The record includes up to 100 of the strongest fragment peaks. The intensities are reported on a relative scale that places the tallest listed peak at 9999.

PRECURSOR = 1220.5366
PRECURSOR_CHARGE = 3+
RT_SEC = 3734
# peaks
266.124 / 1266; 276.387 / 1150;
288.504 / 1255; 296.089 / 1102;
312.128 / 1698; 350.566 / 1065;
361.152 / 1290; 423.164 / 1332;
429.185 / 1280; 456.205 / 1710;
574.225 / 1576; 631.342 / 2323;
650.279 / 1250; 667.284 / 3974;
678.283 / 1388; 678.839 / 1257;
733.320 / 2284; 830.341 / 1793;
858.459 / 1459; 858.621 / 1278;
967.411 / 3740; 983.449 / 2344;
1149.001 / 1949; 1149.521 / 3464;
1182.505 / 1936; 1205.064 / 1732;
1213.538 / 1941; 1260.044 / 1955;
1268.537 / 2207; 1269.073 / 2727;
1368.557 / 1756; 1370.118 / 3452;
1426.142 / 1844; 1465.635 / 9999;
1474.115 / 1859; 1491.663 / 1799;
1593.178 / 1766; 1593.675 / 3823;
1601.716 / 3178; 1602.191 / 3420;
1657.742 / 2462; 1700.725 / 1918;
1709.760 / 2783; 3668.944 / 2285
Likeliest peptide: NQSQGYNQWQQGQFWGQ[Deamidated]KPWSQHYHQGYY
Assignment confidence: about even
Next best: NQSQGYN[Deamidated]QWQQGQFWGQKPWSQHYHQGYY [less likely]; NQSQGYNQWQQGQ[Deamidated]FWGQKPWSQHYHQGYY [less likely]
The doubt is over which residue is modified.
Marked peaks (best match): 266.124 is QH internal | 312.128 is b3-H2O | 667.284 is y5 | 678.283 is b6 | 733.320 is y11++ | 830.341 is y6 | 967.411 is y7 | 983.449 is y15++ | 1149.521 is y18++ | 1182.505 is y9 | 1213.538 is y19++ | 1269.073 is y20-NH3++ | 1368.557 is y10 | 1426.142 is y22-NH3++ | 1465.635 is y11 | 1491.663 is y23++ | 1593.178 is y25-NH3++ | 1593.675 is y25-NH3++ iso1 | 1601.716 is y25++ | 1700.725 is y27-NH3++

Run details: The sample material stems from Mus musculus. Sample details: strain: C57BL/6; material: forebrain; time: postnatal day 0; genotype: Mettl14 conditional knockout (Nestin-Cre); treatment: Ythdf2 antibody pull-down; extract: co-immunoprecipitation, in-gel digest. Protease for the digest: trypsin. Acquisition details: instrument Q Exactive Plus, fragmentation HCD.